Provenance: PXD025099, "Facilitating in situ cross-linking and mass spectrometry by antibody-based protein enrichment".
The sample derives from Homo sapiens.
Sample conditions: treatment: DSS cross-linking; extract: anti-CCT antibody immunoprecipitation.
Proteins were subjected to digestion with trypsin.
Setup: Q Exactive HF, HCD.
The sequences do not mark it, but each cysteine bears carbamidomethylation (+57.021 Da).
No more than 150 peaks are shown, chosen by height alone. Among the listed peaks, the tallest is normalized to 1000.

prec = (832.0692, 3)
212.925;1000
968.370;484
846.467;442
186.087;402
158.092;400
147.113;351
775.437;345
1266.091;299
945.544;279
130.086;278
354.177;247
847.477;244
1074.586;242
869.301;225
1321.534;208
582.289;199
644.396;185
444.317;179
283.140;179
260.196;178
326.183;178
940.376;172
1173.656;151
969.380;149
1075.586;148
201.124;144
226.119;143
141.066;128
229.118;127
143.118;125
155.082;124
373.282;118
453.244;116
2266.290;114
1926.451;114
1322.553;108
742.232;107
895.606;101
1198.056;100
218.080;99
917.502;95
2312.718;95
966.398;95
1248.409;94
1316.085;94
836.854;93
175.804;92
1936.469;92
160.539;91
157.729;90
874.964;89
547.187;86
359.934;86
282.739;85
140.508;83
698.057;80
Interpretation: NAIDDGCVVPGAGAVEVAMAEALIK with an aluminium ion in place of three protons (+23.958 Da) (unlocalised)
Probability correct: 90%
Lower-ranked matches: none
Species: Homo sapiens; Measured neutral mass: 2493.186 Da
Ions assigned: 968.370 = b9; 846.467 = y8; 186.087 = b2; 158.092 = a2; 147.113 = y1; 775.437 = y7; 945.544 = y9; 130.086 = y1-NH3; 354.177 = internal PGAGA; 847.477 = y8 13C; 1074.586 = y10; 869.301 = b8; 1321.534 = b14; 644.396 = y6; 444.317 = y4; 283.140 = internal PGAG; 260.196 = y2; 940.376 = a9; 1173.656 = y11; 969.380 = b9 13C; 1075.586 = y10 13C; 201.124 = internal VE-CO; 226.119 = internal PGA; 229.118 = internal VE; 155.082 = internal PG; 373.282 = y3; 453.244 = internal PGAGAV